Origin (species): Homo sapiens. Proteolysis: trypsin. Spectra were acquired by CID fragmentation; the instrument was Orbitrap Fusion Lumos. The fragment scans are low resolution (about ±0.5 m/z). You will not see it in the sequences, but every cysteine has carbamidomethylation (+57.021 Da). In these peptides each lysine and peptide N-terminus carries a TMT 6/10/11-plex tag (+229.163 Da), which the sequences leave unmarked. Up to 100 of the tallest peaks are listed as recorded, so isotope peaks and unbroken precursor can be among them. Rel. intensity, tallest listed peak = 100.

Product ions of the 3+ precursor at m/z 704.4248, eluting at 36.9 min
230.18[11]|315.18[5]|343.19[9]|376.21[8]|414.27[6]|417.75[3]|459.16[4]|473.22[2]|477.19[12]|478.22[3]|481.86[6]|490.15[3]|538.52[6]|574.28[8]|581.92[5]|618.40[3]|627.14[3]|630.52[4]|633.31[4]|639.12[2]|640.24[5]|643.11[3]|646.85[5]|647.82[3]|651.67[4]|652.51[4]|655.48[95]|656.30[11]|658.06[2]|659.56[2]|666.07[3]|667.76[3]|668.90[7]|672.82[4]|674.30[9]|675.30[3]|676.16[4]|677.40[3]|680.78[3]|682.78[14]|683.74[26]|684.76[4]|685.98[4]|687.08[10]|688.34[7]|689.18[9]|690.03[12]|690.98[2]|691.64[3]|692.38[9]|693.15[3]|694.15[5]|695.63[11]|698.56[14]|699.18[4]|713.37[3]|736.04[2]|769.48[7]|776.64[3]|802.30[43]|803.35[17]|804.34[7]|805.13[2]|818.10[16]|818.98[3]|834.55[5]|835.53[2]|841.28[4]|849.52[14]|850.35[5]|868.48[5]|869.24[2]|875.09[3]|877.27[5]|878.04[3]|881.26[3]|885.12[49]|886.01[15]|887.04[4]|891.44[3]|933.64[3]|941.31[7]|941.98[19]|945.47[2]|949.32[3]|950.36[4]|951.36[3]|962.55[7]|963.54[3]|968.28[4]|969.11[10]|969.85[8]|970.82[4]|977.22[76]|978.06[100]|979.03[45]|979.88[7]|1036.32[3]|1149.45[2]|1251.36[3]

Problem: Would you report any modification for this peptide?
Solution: No, none to report.

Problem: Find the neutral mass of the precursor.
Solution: Result 2110.253 Da; calc: (m/z − 1.00728) × 3.

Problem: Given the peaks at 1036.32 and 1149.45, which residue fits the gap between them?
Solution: gap=113.13; residue=leucine or isoleucine (L/I); residue mass=113.08

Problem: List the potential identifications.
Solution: IACLDFSLQKTK 0.99

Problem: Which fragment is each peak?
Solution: [(315.18, "a1"), (343.19, "b1"), (376.21, "y1"), (414.27, "b2"), (477.19, "y2"), (478.22, "y2 isotope"), (574.28, "b3"), (581.92, "y6++"), (655.48, "y7++"), (687.08, "b4"), (698.56, "precursor-H2O+++"), (769.48, "y9++"), (802.30, "b5"), (803.35, "b5 isotope"), (818.10, "b10++"), (834.55, "y3"), (835.53, "y3 isotope"), (849.52, "y10++"), (885.12, "y11++"), (949.32, "b6"), (962.55, "y4"), (963.54, "y4 isotope"), (1036.32, "b7"), (1149.45, "b8")]

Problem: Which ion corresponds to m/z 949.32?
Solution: The identity of the m/z 949.32 peak is b6: the first 6 residues (IACLDF), charge 1+.

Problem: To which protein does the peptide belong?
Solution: T-complex protein 1 subunit alpha (TCP1, P17987), residues 234 to 245.

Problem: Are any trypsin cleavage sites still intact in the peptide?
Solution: 1: after K10.

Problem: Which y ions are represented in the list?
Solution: y1, y2, y3, y4, y6, y7, y9, y10 and y11.